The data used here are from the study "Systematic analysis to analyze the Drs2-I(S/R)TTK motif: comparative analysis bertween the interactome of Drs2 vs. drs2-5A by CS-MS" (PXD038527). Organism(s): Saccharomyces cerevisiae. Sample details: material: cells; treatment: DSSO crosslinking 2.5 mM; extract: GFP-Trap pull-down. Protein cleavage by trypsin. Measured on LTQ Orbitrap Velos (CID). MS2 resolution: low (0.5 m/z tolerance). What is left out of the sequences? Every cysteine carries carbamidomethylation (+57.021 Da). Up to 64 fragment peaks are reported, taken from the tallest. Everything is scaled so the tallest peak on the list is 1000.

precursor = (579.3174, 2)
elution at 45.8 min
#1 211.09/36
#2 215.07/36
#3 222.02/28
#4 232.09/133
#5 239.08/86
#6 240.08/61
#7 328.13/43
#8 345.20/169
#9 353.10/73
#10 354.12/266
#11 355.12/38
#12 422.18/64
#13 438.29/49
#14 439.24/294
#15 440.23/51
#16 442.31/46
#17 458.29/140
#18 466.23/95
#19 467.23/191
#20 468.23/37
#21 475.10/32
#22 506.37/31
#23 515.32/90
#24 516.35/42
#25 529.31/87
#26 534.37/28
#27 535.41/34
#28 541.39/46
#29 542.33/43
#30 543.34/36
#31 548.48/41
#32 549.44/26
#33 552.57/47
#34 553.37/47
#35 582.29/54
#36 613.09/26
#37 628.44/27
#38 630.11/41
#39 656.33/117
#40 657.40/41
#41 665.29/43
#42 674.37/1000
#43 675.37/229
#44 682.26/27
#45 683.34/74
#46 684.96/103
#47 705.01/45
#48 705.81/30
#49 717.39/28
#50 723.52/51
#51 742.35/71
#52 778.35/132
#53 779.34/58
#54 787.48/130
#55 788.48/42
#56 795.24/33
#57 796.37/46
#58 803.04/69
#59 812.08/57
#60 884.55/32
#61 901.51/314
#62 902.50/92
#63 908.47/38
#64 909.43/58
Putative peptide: QQNIDTLLGR
P(correct): 0.99
Theoretical neutral mass: 1156.6200 Da
Bond coverage: 7 of 9
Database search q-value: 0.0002
Protein match: Polyphosphatidylinositol phosphatase INP53 (INP53, Q12271)
Position in protein: 523-532
Taxon: Saccharomyces cerevisiae
Observed mass: 1156.620 Da
Order not fixed by the main ion series: D5-T6, G9-R10
Peak labels: 674.37 y6+ | 901.51 y8+ | 354.12 b3-NH3+ | 675.37 y6+ isotope | 467.23 b4-NH3+ | 345.20 y3+ | 458.29 y4+ | 232.09 y2+ | 787.48 y7+ | 656.33 y6-H2O+ | 466.23 b4-H2O+ | 902.50 y8+ isotope | 515.32 y9++ | 239.08 b2-H2O+ | 683.34 b6-NH3+ | 353.10 b3-H2O+ | 909.43 b8-NH3+ | 582.29 b5-NH3+ | 541.39 y5-H2O+ | 796.37 b7-NH3+ | 788.48 y7+ isotope | 355.12 b3-NH3+ isotope | 908.47 b8-H2O+ | 468.23 b4-NH3+ isotope | 215.07 y2-NH3+ | 884.55 y8-NH3+ | 682.26 b6-H2O+